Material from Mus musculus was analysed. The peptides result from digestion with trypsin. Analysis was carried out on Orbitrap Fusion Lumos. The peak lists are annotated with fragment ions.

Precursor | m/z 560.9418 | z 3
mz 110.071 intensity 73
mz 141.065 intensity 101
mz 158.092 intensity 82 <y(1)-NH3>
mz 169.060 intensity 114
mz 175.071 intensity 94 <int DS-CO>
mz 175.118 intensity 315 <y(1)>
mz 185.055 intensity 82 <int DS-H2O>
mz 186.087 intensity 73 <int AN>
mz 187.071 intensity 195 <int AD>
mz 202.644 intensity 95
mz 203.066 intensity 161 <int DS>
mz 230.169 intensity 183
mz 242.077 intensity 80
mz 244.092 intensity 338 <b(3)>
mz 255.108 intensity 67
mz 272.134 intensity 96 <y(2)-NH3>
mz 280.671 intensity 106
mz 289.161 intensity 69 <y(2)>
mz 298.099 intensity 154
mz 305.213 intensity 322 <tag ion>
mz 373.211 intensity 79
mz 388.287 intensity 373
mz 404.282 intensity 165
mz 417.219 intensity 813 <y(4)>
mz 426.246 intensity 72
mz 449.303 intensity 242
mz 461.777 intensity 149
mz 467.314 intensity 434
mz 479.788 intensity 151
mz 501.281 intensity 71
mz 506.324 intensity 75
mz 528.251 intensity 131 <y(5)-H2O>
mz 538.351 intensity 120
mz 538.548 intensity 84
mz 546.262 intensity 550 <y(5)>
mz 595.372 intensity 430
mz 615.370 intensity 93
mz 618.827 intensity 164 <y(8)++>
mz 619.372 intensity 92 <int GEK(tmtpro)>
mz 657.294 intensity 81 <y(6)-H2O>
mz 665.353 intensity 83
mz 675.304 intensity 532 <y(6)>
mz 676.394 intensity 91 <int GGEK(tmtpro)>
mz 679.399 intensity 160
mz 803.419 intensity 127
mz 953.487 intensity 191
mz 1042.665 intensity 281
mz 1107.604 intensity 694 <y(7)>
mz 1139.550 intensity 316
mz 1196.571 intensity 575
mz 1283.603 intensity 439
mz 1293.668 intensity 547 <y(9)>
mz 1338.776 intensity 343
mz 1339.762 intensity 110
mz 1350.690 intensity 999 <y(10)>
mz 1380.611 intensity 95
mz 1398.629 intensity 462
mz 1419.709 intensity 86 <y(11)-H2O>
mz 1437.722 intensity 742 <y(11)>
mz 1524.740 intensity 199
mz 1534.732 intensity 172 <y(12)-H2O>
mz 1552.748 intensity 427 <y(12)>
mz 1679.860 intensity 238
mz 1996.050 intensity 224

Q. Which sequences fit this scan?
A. GADSGGEK(tmtpro)EEGANR
Confidence: 99%
Alternatives: nothing close

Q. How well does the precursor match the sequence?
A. From the calculated m/z, 560.9418, an error of 0.0 ppm follows.

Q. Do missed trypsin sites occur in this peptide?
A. The chain stayed uncut after K8, which makes 1.

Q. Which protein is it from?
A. Protein PBDC1 (Pbdc1, Q9D0B6), residues 181 to 194.